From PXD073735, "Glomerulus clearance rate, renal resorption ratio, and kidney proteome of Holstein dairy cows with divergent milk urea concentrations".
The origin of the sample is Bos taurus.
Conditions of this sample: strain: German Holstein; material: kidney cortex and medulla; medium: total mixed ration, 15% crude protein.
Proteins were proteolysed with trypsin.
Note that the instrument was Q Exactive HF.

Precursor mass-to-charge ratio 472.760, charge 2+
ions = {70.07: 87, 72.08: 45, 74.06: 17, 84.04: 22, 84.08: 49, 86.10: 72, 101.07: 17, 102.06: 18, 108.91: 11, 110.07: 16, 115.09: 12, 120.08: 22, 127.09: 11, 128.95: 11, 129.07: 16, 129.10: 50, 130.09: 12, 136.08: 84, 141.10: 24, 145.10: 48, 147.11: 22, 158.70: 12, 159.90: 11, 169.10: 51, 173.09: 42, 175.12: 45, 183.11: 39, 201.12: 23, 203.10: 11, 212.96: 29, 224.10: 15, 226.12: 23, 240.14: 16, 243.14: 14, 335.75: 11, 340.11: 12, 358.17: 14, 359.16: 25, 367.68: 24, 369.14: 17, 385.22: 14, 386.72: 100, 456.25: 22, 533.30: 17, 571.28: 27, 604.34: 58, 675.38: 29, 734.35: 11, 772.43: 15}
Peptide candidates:
1. TAPAASLASR (confidence 0.99)
Modifications: none
Elemental formula: C39H69N13O14
Monoisotopic mass: 943.5087 Da
Bonds covered: 5 of 9
Protein's organism: Bos taurus
Precursor neutral mass: 943.505 Da
Order not fixed by the main ion series: T1-A2, S6-S9
Fragment assignments: 175.12: y1 +R, 533.30: y5, 604.34: y6 +A, 675.38: y7 +A, 772.43: y8 +P, 386.72: y8²⁺, 173.09: b2 +TA, 74.06: a1, 145.10: a2, 240.14: internal-APA, 70.07: imm. P, 86.10: imm. L/I